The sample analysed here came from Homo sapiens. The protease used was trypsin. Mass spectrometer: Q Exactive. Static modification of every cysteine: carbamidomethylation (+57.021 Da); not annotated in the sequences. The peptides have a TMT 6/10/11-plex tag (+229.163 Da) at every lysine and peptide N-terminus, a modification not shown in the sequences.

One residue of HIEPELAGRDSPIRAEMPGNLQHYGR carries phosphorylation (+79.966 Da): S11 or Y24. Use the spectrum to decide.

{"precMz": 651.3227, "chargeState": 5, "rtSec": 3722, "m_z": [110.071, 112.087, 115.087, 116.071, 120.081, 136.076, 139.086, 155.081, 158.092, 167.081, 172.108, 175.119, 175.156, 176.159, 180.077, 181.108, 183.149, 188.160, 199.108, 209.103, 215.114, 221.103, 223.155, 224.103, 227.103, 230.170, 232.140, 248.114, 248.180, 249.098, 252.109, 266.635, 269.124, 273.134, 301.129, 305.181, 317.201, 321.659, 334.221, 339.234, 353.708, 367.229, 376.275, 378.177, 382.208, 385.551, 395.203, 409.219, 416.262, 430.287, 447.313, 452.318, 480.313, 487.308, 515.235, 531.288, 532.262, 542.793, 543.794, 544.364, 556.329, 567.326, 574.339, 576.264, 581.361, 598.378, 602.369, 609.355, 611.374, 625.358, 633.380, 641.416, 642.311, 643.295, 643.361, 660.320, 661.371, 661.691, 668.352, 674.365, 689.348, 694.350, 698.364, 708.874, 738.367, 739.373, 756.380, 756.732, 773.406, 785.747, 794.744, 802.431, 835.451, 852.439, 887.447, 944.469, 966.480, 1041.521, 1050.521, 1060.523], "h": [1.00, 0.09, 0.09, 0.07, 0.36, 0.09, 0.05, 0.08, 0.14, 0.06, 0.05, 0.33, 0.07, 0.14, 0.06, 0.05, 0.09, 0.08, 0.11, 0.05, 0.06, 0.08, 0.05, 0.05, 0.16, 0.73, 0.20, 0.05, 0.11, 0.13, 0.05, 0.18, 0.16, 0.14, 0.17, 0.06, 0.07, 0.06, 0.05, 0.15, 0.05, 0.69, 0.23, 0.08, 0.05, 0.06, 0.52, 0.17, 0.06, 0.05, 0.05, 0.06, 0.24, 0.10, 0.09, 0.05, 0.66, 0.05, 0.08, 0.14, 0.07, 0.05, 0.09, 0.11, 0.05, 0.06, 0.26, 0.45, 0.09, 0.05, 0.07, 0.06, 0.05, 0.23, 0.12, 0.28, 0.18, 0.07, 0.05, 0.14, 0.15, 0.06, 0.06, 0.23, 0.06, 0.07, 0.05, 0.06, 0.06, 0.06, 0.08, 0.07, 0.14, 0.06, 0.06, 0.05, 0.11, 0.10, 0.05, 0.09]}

It is S11, and not Y24, that fits y3 at 395.203, y4 at 532.262 and y5 at 660.320. Answer: S11 (HIEPELAGRDS[+79.9663]PIRAEMPGNLQHYGR).

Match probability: 0.99
Fragment ions:
110.071  imm(H)
112.087  imm(R-NH3)
136.076  imm(Y)
155.081  int. PG
158.092  y1-NH3
175.119  y1
199.108  int. EP-CO
215.114  y2-NH3
227.103  int. EP
230.170  whole tag
232.140  y2
266.635  y4^2+
269.124  int. PGN
273.134  int. HY-CO
301.129  int. HY
305.181  b3^2+
339.234  a1
353.708  b4^2+
367.229  b1
378.177  y3-NH3
382.208  int. PGNL
395.203  y3
409.219  b5-H2O^2+
452.318  a2
480.313  b2
515.235  y4-NH3
532.262  y4
567.326  int. PIRAE
581.361  a3
609.355  b3
643.295  y5-NH3
660.320  y5
674.365  b10^2+
694.350  b16^3+
698.364  int. PIRAEM
708.874  b11-H3PO4^2+
756.380  y6-NH3
773.406  y6
835.451  b5
887.447  y7
944.469  y8
1041.521  y9